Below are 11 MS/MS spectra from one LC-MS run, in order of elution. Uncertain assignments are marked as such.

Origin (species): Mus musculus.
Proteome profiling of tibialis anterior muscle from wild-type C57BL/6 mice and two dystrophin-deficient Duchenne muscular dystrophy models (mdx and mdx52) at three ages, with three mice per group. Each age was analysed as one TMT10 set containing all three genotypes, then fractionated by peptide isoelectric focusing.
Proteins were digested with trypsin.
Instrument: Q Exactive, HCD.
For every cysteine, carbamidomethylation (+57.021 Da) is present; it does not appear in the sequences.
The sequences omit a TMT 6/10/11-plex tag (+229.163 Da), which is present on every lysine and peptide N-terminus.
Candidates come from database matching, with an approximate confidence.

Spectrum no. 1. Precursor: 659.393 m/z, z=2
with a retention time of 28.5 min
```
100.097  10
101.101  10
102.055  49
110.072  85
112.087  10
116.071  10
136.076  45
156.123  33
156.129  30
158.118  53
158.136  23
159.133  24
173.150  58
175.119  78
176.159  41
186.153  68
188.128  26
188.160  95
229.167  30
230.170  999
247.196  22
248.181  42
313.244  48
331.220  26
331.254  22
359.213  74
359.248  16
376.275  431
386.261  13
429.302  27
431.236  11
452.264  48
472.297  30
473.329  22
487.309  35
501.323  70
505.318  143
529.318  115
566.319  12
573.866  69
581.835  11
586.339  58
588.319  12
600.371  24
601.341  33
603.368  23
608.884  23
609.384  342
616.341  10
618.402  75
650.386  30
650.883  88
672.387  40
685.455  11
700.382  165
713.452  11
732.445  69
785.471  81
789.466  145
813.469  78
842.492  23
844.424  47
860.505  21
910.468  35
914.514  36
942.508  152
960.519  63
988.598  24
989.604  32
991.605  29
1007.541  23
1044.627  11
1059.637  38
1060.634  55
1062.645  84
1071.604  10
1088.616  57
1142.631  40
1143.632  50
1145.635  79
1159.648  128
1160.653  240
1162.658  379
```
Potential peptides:
* INENLEK [35%]
* another sequence or form [65%]
Assignments: [(102.06, "immonium E"), (230.17, "intact tag"), (359.25, "y1-NH3"), (376.28, "y1"), (429.30, "a2"), (487.31, "y2-H2O"), (505.32, "y2"), (586.34, "b3"), (618.40, "y3"), (650.39, "precursor-H2O^2"), (650.88, "precursor-NH3^2"), (672.39, "a4"), (700.38, "b4"), (732.45, "y4"), (785.47, "a5"), (813.47, "b5"), (914.51, "a6"), (942.51, "b6")]

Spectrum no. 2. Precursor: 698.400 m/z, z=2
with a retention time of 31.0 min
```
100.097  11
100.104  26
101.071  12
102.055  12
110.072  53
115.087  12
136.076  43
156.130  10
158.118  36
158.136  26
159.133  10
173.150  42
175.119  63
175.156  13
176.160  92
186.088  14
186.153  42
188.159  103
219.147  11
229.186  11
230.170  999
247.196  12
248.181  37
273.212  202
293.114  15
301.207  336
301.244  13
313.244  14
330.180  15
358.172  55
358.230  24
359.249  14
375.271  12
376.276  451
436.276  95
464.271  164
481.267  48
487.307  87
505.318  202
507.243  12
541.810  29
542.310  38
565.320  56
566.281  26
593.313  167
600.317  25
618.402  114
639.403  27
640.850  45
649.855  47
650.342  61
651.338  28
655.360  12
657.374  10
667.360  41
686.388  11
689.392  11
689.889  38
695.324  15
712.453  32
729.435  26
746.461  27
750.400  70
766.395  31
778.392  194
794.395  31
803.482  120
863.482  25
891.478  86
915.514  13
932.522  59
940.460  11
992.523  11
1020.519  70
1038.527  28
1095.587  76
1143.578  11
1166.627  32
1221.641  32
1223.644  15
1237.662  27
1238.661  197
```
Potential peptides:
* AYEGQIEK [99%]
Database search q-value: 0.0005; Residues the ladder does not order: none
Assignments: [(101.07, "immonium Q"), (102.06, "immonium E"), (136.08, "immonium Y"), (186.09, "int GQ"), (230.17, "intact tag"), (273.21, "a1"), (293.11, "int YE"), (301.21, "b1"), (359.25, "y1-NH3"), (376.28, "y1"), (436.28, "a2"), (464.27, "b2"), (487.31, "y2-H2O"), (505.32, "y2"), (565.32, "a3"), (593.31, "b3"), (618.40, "y3"), (689.39, "precursor-H2O^2"), (689.89, "precursor-NH3^2"), (729.44, "y4-NH3"), (746.46, "y4"), (750.40, "a5"), (778.39, "b5"), (803.48, "y5"), (863.48, "a6"), (891.48, "b6"), (932.52, "y6"), (992.52, "a7"), (1020.52, "b7"), (1095.59, "y7")]

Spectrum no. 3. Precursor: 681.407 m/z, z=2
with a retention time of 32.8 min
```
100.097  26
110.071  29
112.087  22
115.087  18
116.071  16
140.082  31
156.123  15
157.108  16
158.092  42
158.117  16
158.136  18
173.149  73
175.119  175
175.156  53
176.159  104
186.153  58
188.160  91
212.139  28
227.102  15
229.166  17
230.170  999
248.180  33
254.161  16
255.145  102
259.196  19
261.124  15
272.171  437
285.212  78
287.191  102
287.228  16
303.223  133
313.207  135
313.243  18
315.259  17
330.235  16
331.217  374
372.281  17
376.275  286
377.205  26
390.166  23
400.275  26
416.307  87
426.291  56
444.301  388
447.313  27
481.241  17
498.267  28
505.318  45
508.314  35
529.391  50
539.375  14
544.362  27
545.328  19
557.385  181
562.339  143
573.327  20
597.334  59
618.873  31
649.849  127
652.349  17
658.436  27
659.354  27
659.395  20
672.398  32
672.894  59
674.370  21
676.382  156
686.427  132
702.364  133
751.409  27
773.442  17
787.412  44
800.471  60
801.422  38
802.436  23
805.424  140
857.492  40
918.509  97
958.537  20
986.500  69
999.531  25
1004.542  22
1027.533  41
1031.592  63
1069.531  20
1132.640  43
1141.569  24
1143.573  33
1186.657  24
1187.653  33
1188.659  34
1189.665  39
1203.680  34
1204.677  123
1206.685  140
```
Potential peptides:
* TLIENGEK [99%]
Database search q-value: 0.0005; Residues the ladder does not order: none
Assignments: [(230.17, "intact tag"), (303.22, "a1"), (331.22, "b1"), (376.28, "y1"), (416.31, "a2"), (426.29, "b2-H2O"), (444.30, "b2"), (505.32, "y2"), (529.39, "a3"), (539.38, "b3-H2O"), (557.39, "b3"), (562.34, "y3"), (658.44, "a4"), (659.35, "y4-NH3"), (672.40, "precursor-H2O^2"), (672.89, "precursor-NH3^2"), (676.38, "y4"), (686.43, "b4"), (787.41, "y5-H2O"), (800.47, "b5"), (805.42, "y5"), (857.49, "b6"), (918.51, "y6"), (1031.59, "y7")]

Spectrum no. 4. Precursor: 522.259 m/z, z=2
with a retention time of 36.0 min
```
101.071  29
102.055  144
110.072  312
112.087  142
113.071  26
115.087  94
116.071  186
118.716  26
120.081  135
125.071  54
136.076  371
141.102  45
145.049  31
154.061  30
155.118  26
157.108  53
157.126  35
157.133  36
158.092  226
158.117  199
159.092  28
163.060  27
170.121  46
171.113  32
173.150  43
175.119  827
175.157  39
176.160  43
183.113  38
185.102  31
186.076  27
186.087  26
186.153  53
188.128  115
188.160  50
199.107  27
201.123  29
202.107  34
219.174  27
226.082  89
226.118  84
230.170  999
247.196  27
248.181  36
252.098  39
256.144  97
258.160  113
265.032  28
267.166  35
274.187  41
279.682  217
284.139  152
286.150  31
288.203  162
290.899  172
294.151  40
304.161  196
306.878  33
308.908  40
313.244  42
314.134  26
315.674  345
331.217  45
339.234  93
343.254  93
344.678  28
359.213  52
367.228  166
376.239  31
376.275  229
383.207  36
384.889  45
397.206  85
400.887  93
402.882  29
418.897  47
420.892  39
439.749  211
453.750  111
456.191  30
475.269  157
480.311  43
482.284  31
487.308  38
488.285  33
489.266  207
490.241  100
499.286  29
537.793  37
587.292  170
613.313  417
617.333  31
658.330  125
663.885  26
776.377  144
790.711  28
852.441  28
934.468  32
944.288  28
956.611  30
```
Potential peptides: unknown

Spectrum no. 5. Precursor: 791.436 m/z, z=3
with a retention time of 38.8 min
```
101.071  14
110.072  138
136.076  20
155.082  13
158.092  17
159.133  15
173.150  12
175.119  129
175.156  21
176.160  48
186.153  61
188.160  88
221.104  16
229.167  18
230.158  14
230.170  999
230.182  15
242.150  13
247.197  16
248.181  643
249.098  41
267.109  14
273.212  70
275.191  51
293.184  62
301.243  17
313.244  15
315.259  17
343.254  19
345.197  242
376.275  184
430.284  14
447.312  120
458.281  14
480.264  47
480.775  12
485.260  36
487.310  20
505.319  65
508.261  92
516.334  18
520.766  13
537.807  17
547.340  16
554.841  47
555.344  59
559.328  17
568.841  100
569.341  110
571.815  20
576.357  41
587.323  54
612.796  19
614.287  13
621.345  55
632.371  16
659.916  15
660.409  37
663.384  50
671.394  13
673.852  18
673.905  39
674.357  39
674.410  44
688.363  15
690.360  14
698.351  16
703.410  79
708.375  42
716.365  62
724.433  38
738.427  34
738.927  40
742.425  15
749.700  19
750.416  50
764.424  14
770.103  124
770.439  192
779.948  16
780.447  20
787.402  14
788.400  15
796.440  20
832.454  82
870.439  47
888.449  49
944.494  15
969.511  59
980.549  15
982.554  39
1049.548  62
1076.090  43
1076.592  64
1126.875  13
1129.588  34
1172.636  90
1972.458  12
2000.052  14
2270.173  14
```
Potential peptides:
* DYISAKPLEM(ox)SSEAK [99%]
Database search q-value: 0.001; Residues the ladder does not order: A5-K6, P7-L8
Assignments: [(136.08, "immonium Y"), (230.17, "intact tag"), (345.20, "b1"), (376.28, "y1"), (430.28, "y2-NH3"), (447.31, "y2"), (480.26, "a2"), (508.26, "b2"), (559.33, "y3-NH3"), (568.84, "b6^2"), (569.34, "b6^2 13C"), (576.36, "y3"), (621.35, "b3"), (663.38, "y4"), (673.91, "b8^2"), (674.41, "b8^2 13C"), (690.36, "b4-H2O"), (708.38, "b4"), (738.43, "b9^2"), (738.93, "b9^2 13C"), (750.42, "y5"), (770.10, "precursor-CH4SO^3"), (770.44, "precursor-CH4SO^3 13C"), (1172.64, "y9-CH4SO")]

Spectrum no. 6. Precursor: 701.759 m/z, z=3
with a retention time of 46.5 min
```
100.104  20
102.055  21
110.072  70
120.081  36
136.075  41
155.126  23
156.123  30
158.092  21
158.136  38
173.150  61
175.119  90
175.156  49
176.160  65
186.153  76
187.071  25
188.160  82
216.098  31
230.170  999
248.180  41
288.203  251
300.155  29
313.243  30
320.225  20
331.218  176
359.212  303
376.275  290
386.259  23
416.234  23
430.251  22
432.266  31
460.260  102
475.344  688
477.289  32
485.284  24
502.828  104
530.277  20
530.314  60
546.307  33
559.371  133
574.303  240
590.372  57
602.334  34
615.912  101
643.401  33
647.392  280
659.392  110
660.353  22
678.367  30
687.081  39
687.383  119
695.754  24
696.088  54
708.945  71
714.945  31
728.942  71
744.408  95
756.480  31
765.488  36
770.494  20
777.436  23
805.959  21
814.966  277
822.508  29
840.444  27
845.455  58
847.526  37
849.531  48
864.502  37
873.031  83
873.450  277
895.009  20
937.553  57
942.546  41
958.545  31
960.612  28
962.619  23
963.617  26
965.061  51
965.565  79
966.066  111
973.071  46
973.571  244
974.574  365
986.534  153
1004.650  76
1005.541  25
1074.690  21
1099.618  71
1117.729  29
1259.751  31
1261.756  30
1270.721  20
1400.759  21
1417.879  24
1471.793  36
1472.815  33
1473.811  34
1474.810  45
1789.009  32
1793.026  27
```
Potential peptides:
* ETNLGEIIKGDVK [99%]
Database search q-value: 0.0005; Residues the ladder does not order: none
Assignments: [(102.06, "immonium E"), (187.07, "int GE"), (216.10, "int TN"), (230.17, "intact tag"), (300.16, "int LGE"), (331.22, "a1"), (359.21, "b1"), (376.28, "y1"), (432.27, "a2"), (460.26, "b2"), (475.34, "y2"), (502.83, "y5^2"), (530.31, "int KGD"), (546.31, "a3"), (559.37, "y6^2"), (574.30, "b3"), (590.37, "y3"), (615.91, "y7^2"), (643.40, "int IKGD"), (647.39, "y4"), (659.39, "a4"), (687.38, "b4"), (695.75, "precursor-H2O^3"), (696.09, "precursor-NH3^3"), (708.95, "y9^2"), (728.94, "b9^2"), (744.41, "b5"), (756.48, "y10-H2O^2"), (765.49, "y10^2"), (805.96, "b11-H2O^2"), (814.97, "b11^2"), (822.51, "y11^2"), (845.46, "a6"), (864.50, "b12^2"), (873.03, "y12^2"), (873.45, "b6"), (958.55, "a7"), (986.53, "b7"), (1004.65, "y5"), (1099.62, "b8"), (1117.73, "y6")]

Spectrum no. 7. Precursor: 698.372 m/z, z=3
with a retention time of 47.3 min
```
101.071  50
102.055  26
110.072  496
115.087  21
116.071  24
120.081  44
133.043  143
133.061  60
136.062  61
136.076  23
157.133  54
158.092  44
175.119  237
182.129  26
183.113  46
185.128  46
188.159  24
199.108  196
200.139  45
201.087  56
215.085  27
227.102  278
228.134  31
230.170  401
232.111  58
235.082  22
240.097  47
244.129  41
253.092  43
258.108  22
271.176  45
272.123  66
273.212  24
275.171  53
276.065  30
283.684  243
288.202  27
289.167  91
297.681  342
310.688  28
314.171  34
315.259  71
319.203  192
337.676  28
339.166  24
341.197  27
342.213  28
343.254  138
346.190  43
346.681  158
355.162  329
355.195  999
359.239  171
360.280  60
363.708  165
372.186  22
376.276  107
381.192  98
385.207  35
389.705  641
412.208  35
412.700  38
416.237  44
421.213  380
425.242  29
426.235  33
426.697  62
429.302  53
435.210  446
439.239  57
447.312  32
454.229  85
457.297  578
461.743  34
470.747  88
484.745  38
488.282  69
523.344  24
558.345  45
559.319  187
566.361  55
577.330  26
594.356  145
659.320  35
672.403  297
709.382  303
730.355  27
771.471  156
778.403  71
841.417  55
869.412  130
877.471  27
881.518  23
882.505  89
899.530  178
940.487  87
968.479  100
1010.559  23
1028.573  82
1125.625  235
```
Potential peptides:
* INHDCVPEQVIAEAIR [99%]
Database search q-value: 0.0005; Residues the ladder does not order: none
Assignments: [(101.07, "immonium Q"), (102.06, "immonium E"), (110.07, "immonium H"), (133.04, "immonium C(cam)"), (157.13, "int IA-CO"), (158.09, "y1-NH3"), (175.12, "y1"), (185.13, "int IA"), (199.11, "int PE-CO"), (200.14, "int QV-CO"), (201.09, "int AE"), (227.10, "int PE"), (228.13, "int QV"), (230.17, "intact tag"), (240.10, "int EQ-H2O"), (253.09, "int HD"), (258.11, "int EQ"), (271.18, "y2-NH3"), (272.12, "int AEA"), (276.07, "int DC"), (288.20, "y2"), (289.17, "b3-NH3^2"), (297.68, "b3^2"), (314.17, "int IAE"), (315.26, "a1"), (342.21, "y3-NH3"), (343.25, "b1"), (346.19, "b4-H2O^2"), (346.68, "b4-NH3^2"), (355.16, "int PEQ"), (355.20, "b4^2"), (359.24, "y3"), (385.21, "int IAEA"), (426.70, "b5-NH3^2"), (429.30, "a2"), (435.21, "b5^2"), (454.23, "int VPEQ"), (457.30, "b2"), (484.75, "b6^2"), (488.28, "y4"), (559.32, "y5"), (566.36, "a3"), (577.33, "b3-NH3"), (594.36, "b3"), (672.40, "y6"), (709.38, "b4"), (771.47, "y7"), (841.42, "a5"), (869.41, "b5"), (881.52, "y8-H2O"), (882.51, "y8-NH3"), (899.53, "y8"), (940.49, "a6"), (968.48, "b6"), (1010.56, "y9-H2O"), (1028.57, "y9"), (1125.63, "y10")]

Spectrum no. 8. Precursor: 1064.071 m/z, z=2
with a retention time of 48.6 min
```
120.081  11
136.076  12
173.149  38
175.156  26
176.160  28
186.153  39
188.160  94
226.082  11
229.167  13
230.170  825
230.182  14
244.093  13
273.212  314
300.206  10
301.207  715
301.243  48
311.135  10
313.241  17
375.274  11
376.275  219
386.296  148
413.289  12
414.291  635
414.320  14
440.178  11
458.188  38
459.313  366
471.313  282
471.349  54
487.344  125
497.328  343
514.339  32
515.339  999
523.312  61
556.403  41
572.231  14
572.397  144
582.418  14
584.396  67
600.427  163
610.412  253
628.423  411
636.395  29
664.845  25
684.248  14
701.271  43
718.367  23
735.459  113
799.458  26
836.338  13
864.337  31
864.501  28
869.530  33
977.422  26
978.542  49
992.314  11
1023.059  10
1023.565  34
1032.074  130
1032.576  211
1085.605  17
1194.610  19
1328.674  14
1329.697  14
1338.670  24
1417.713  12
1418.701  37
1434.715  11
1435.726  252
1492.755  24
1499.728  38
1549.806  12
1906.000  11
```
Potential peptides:
* ALTLPGSSENEYIM(ox)K [99%]
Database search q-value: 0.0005; Residues the ladder does not order: P5-S7, S8-E9, N10-E11
Assignments: [(136.08, "immonium Y"), (226.08, "int EN-H2O"), (230.17, "intact tag"), (244.09, "int EN"), (273.21, "a1"), (301.21, "b1"), (376.28, "y1"), (386.30, "a2"), (414.29, "b2"), (458.19, "int PGSSE"), (459.31, "y2-CH4SO"), (487.34, "a3"), (497.33, "b3-H2O"), (515.34, "b3"), (523.31, "y2"), (572.23, "int PGSSEN"), (572.40, "y3-CH4SO"), (600.43, "a4"), (610.41, "b4-H2O"), (628.42, "b4"), (636.40, "y3"), (735.46, "y4-CH4SO"), (799.46, "y4"), (864.50, "y5-CH4SO"), (869.53, "b7"), (978.54, "y6-CH4SO"), (1032.07, "precursor-CH4SO^2"), (1032.58, "precursor-CH4SO^2 13C"), (1085.61, "b9"), (1338.67, "y10-CH4SO"), (1435.73, "y11-CH4SO"), (1499.73, "y11")]

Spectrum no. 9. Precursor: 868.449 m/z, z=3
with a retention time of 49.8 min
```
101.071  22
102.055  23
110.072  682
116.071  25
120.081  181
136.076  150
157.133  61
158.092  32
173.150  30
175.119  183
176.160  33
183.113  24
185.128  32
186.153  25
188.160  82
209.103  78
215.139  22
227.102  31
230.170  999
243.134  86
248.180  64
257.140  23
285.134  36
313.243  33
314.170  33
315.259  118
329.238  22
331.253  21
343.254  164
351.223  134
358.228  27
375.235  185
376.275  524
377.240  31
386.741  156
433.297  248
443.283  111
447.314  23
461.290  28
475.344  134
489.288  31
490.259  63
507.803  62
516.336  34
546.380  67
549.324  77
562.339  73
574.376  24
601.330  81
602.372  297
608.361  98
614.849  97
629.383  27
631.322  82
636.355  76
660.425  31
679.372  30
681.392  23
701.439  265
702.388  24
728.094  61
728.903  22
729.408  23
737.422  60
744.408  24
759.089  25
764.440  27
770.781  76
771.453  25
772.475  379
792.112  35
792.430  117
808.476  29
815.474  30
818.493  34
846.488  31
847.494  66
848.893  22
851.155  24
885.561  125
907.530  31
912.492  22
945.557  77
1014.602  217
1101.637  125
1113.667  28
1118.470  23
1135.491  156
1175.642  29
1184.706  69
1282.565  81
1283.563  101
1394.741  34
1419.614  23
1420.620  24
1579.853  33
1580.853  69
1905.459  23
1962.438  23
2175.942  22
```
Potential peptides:
* TGTIVALEVAHFSNGGNSEDLSR [99%]
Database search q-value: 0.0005; Residues the ladder does not order: T1-T3, S13-E19, L21-S22
Assignments: [(102.06, "immonium E"), (110.07, "immonium H"), (120.08, "immonium F"), (158.09, "y1-NH3"), (175.12, "y1"), (230.17, "intact tag"), (314.17, "int ALE"), (375.24, "y3"), (461.29, "a3"), (489.29, "b3"), (490.26, "y4"), (574.38, "a4"), (602.37, "b4"), (701.44, "b5"), (772.48, "b6"), (885.56, "b7"), (1014.60, "b8"), (1113.67, "b9"), (1118.47, "y11-NH3"), (1135.49, "y11"), (1184.71, "b10"), (1282.57, "y12"), (1283.56, "y12 13C"), (1419.61, "y13"), (1420.62, "y13 13C")]

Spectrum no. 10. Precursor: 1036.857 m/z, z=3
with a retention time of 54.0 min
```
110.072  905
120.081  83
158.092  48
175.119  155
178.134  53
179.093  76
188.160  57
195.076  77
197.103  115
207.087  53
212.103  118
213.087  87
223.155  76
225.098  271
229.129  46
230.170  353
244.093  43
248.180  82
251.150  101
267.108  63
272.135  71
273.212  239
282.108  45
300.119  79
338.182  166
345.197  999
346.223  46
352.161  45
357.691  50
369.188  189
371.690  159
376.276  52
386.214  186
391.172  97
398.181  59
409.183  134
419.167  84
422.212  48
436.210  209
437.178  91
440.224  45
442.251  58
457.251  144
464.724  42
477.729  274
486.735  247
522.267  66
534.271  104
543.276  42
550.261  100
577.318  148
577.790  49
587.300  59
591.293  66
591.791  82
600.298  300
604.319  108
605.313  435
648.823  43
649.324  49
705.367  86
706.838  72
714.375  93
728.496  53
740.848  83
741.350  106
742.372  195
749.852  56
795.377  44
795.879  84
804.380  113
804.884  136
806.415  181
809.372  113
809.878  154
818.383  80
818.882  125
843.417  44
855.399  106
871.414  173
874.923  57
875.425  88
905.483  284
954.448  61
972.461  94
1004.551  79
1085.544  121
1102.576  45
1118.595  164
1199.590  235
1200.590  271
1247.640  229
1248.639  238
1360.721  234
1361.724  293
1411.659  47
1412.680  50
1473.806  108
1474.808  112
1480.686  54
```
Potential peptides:
* DPYHETLNPDSHLIENVVTTFAPNR [99%]
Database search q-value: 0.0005; Residues the ladder does not order: P23-N24
Assignments: [(110.07, "immonium H"), (120.08, "immonium F"), (158.09, "y1-NH3"), (175.12, "y1"), (197.10, "int SH-CO"), (207.09, "int SH-H2O"), (212.10, "int NP"), (213.09, "int PD"), (223.16, "int HL-CO"), (225.10, "int SH"), (229.13, "y4^2"), (230.17, "intact tag"), (244.09, "int EN"), (251.15, "int HL"), (267.11, "int HE"), (272.14, "y2-NH3"), (282.11, "int PDS-H2O"), (300.12, "int PDS"), (338.18, "int SHL"), (345.20, "b1"), (369.19, "y3-NH3"), (371.69, "b4^2"), (386.21, "y3"), (398.18, "int PYH"), (436.21, "b5^2"), (437.18, "int PDSH"), (440.22, "y4-NH3"), (442.25, "b2"), (457.25, "y4"), (477.73, "b6-H2O^2"), (486.74, "b6^2"), (534.27, "b7-H2O^2"), (543.28, "b7^2"), (550.26, "int PDSHL"), (577.32, "a3"), (587.30, "b3-H2O"), (591.29, "b8-H2O^2"), (591.79, "b8-NH3^2"), (600.30, "b8^2"), (604.32, "y5"), (605.31, "b3"), (648.82, "b9^2"), (649.32, "b9^2 13C"), (705.37, "y6"), (714.38, "a4"), (740.85, "b11-H2O^2"), (741.35, "b11-H2O^2 13C"), (742.37, "b4"), (749.85, "b11^2"), (806.42, "y7"), (809.37, "b12-H2O^2"), (809.88, "b12-H2O^2 13C"), (818.38, "b12^2"), (818.88, "b12^2 13C"), (843.42, "a5"), (871.41, "b5"), (874.92, "b13^2"), (875.43, "b13^2 13C"), (905.48, "y8"), (954.45, "b6-H2O"), (972.46, "b6"), (1004.55, "y9"), (1085.54, "b7"), (1118.60, "y10"), (1199.59, "b8"), (1200.59, "b8 13C"), (1247.64, "y11"), (1248.64, "y11 13C"), (1360.72, "y12"), (1361.72, "y12 13C"), (1411.66, "b10"), (1473.81, "y13"), (1474.81, "y13 13C"), (1480.69, "b11-H2O")]

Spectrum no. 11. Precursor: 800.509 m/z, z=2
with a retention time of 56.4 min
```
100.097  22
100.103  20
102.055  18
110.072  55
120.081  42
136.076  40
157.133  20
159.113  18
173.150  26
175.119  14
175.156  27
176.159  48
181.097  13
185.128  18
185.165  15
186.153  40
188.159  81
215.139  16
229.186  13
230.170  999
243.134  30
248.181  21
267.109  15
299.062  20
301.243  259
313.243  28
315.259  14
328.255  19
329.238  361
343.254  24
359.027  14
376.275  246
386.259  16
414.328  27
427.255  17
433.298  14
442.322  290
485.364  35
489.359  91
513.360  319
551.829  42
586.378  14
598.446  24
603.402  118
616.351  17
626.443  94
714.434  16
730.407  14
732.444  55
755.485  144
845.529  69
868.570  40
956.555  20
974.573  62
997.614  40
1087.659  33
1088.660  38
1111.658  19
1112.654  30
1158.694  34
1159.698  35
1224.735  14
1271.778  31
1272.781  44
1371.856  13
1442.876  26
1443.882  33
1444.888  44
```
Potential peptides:
* VLAIELENLK [99%]
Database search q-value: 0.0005; Residues the ladder does not order: none
Assignments: [(102.06, "immonium E"), (157.13, "int LA-CO"), (185.13, "int LA"), (215.14, "int IE-CO"), (230.17, "intact tag"), (243.13, "int IE"), (301.24, "a1"), (329.24, "b1"), (376.28, "y1"), (414.33, "a2"), (427.26, "int LAIE"), (442.32, "b2"), (485.36, "a3"), (489.36, "y2"), (513.36, "b3"), (586.38, "y3-NH3"), (598.45, "a4"), (603.40, "y3"), (626.44, "b4"), (714.43, "y4-H2O"), (732.44, "y4"), (755.49, "b5"), (845.53, "y5"), (868.57, "b6"), (956.56, "y6-H2O"), (974.57, "y6"), (997.61, "b7"), (1087.66, "y7"), (1088.66, "y7 13C"), (1111.66, "b8"), (1158.69, "y8"), (1159.70, "y8 13C"), (1224.74, "b9"), (1271.78, "y9"), (1272.78, "y9 13C")]